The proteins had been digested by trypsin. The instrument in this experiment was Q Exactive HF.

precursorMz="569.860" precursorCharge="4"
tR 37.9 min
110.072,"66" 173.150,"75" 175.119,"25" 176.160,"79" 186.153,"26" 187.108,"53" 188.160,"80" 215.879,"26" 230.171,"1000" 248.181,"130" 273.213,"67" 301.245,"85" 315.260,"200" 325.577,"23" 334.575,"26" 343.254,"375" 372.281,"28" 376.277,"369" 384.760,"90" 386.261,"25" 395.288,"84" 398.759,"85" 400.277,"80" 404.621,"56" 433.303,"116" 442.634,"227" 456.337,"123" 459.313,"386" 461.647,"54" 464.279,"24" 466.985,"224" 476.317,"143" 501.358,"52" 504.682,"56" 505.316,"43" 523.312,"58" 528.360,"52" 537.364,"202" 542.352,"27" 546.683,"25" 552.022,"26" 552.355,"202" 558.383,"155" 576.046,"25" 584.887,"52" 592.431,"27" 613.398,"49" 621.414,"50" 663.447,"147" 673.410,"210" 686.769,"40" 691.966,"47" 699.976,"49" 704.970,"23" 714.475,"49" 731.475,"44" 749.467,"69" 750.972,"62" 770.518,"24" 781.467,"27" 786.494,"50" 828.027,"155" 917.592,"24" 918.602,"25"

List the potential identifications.
(+229.16)-GK(+229.16)K(+229.16)PLNTLDVM(+15.99)K(+229.16) 0.95

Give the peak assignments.
230.171: intact tag, 459.313: y2-CH4SO, 376.277: y1, 442.634: b6³⁺, 673.410: y4-CH4SO, 552.355: b9³⁺, 558.383: y3-CH4SO, 828.027: b9²⁺, 663.447: b6²⁺, 476.317: b7³⁺, 523.312: y2, 404.621: b5³⁺, 501.358: b3²⁺, 786.494: y5-CH4SO, 334.575: b3³⁺, 770.518: b8²⁺, 704.970: b7-H2O²⁺

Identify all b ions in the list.
b3, b5, b6, b7, b8 and b9.

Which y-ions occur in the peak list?
y1 and y2.